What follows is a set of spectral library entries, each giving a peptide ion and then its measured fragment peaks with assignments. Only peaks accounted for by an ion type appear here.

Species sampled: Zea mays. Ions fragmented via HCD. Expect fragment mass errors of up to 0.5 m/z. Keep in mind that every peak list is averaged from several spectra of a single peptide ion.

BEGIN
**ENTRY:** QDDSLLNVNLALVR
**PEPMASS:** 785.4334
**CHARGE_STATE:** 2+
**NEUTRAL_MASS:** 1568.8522
ProductMz	abundance	Annotation
175.17	0.24	y1
226.19	0.07	b2-18
227.17	0.13	b2-17
244.16	0.07	b2
274.24	0.08	y2
341.22	0.13	b3-18
359.23	0.08	b3
387.37	0.10	y3
428.27	0.14	b4-18
429.20	0.26	b4-17
446.27	0.08	b4
458.40	0.14	y4
531.36	0.05	a5
541.34	0.10	b5-18
542.31	0.10	b5-17
571.52	0.10	y5
654.48	0.05	b6-18
655.42	0.05	b6-17
685.56	0.44	y6
686.54	0.10	y6 isotope
776.76	0.41	precursor-18^2+
868.50	0.06	b8-17
881.61	0.09	y8-17
898.66	1.00	y8
899.63	0.32	y8 isotope
994.68	0.08	y9-17
999.61	0.05	b9
1011.72	0.85	y9
1012.71	0.34	y9 isotope
1124.80	0.19	y10
1125.81	0.09	y10 isotope
1211.79	0.16	y11
1212.81	0.08	y11 isotope
1326.86	0.15	y12
1327.89	0.08	y12 isotope
1441.92	0.05	y13
END
Estimated confidence: 0.99

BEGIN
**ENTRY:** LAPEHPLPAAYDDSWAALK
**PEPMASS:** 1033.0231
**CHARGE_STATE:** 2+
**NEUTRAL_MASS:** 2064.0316
ProductMz	abundance	Annotation
130.05	0.14	y1-17
136.01	0.20	Y immonium
147.14	0.32	y1
159.07	0.33	W immonium
185.15	0.15	b2
260.27	0.15	y2
331.34	0.27	y3
402.35	0.25	y4
520.43	0.50	a5
548.32	0.54	b5
549.14	0.16	b5 isotope
675.49	0.39	y6
730.51	0.16	a7
758.53	0.29	b7
790.54	0.22	y7
941.30	0.66	y17^2+
976.78	0.22	y18^2+
1139.52	0.21	y10
1275.65	0.15	b12
1307.72	0.76	y12
1308.69	0.56	y12 isotope
1517.81	1.00	y14
1518.90	0.81	y14 isotope
END
Estimated confidence: 0.99

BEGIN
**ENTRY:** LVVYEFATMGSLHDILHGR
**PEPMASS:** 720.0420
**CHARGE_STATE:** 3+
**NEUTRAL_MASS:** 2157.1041
ProductMz	abundance	Annotation
136.00	0.33	Y immonium
175.12	0.14	y1
185.20	1.00	a2
213.17	0.96	b2
369.22	0.20	y3
470.28	0.19	y13^3+
482.34	0.16	y4
552.68	0.13	y10^2+
595.50	0.25	y5
618.54	0.15	y11^2+
668.73	0.17	y12^2+
704.52	0.27	y13^2+
710.51	0.22	y6
733.54	0.12	b6-18
778.10	0.28	y14^2+
842.66	0.27	y15^2+
847.52	0.26	y7
848.61	0.11	y7 isotope
924.30	0.43	y16^2+
960.62	0.15	y8
973.71	0.25	y17^2+
1104.67	0.35	y10
1105.65	0.15	y10 isotope
1235.68	0.15	y11
1236.75	0.11	y11 isotope
1336.76	0.17	y12
1337.73	0.13	y12 isotope
END
Estimated confidence: 0.99